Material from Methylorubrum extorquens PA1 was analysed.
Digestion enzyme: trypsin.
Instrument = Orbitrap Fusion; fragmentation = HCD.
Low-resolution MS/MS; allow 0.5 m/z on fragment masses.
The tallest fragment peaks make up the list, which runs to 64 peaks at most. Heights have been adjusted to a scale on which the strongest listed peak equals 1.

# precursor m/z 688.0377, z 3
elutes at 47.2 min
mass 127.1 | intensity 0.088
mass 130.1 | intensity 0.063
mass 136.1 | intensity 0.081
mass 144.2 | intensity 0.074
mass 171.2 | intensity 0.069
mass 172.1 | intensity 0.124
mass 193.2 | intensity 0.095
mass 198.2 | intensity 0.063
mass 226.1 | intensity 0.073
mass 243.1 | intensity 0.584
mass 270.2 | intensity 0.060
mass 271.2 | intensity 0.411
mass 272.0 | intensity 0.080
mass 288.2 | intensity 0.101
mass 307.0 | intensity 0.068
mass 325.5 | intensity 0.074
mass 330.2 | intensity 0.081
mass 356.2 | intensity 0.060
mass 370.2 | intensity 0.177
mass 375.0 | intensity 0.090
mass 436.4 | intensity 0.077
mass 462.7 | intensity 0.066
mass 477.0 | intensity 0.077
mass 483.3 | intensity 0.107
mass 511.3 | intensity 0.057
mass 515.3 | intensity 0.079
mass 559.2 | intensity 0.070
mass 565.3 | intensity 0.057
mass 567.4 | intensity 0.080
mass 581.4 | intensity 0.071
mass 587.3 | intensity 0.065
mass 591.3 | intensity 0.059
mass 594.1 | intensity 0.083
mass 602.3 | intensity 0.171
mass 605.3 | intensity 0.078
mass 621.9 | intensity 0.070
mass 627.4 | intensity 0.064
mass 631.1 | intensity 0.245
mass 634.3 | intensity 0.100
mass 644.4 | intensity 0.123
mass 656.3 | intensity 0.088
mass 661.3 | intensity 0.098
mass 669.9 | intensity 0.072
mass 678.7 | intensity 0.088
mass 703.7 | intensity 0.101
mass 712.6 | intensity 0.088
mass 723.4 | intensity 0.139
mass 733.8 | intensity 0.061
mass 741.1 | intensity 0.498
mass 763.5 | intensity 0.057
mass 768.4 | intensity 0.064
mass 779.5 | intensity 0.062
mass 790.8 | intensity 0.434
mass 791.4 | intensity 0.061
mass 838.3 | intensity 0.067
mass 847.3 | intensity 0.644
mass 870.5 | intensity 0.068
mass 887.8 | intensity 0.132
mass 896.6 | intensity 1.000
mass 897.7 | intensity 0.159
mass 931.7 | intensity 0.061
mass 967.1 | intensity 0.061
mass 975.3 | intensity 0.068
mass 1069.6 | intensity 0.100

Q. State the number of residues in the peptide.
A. The peptide has 19 residues.

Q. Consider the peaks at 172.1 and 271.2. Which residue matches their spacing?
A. gap=99.1; residue=valine (V); residue mass=99.1

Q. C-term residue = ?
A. Arginine [R].

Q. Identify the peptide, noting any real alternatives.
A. [+57.0215]-NVVIVGYGSQGHAHALNLR (85%)

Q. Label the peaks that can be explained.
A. 288.2 [y2] | 515.3 [y4] | 723.4 [y6] | 330.2 [y9³⁺] | 602.3 [y11²⁺] | 712.6 [y13²⁺] | 741.1 [y14²⁺] | 790.8 [y15²⁺] | 847.3 [y16²⁺] | 896.6 [y17²⁺] | 172.1 [b1] | 271.2 [b2] | 370.2 [b3] | 483.3 [b4] | 270.2 [y2-H2O] | 661.3 [b13-H2O²⁺] | 243.1 [a2] | 631.1 [y12²⁺ or y18³⁺] | 887.8 [b17²⁺ or y17-H2O²⁺] | 136.1 [immonium Y]

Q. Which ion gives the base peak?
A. The annotation at m/z 896.6 is y17²⁺, which stands for the last 17 residues (VIVGYGSQGHAHALNLR), charge 2+.

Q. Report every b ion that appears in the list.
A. b1, b2, b3 and b4.